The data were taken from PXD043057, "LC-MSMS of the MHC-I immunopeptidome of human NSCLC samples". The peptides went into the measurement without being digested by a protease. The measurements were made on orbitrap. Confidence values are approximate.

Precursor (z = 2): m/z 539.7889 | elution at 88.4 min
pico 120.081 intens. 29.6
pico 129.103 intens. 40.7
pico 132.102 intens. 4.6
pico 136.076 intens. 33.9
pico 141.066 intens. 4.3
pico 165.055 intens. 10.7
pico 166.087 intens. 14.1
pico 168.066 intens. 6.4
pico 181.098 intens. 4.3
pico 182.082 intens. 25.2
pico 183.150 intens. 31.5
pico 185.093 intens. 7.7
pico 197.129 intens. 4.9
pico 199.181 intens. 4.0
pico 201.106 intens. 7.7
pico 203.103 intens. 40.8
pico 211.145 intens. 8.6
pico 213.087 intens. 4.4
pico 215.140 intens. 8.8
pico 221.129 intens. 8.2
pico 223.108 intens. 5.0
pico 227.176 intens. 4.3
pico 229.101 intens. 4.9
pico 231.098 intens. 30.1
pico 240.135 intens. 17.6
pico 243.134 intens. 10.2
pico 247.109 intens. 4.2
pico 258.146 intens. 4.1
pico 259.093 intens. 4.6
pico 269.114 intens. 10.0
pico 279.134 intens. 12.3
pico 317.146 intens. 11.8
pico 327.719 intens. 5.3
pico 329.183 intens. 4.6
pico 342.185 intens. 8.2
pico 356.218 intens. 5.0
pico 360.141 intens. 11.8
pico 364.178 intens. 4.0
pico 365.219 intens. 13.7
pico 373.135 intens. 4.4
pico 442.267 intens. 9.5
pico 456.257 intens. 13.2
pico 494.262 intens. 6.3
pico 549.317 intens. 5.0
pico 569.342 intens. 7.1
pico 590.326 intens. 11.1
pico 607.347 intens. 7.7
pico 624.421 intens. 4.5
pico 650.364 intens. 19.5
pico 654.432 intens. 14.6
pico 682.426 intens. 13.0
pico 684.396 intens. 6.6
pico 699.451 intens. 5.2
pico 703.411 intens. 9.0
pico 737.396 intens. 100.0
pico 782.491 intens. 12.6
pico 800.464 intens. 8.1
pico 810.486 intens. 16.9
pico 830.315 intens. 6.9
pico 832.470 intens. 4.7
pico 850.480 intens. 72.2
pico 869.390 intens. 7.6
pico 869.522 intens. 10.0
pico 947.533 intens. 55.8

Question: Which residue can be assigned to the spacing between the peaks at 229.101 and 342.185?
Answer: The spacing comes out at 113.084. That corresponds to leucine or isoleucine (L/I), residue mass 113.084.

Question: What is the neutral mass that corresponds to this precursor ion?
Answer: Neutral mass: 1077.563 Da; formula: (m/z − 1.00728) × 2.

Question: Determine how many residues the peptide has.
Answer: Number of residues: 9.

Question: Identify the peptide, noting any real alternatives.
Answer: MPLSTQVRF
Estimated confidence: high
Could also be: none

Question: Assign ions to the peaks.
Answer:
ion	m/z
F immonium	120.081
y1	166.087
a2	201.106
b2	229.101
internal STQ	317.146
internal TQV	329.183
b3	342.185
y4	549.317
y5	650.364
y6	737.396
y7-18	832.470
y7	850.480
y8	947.533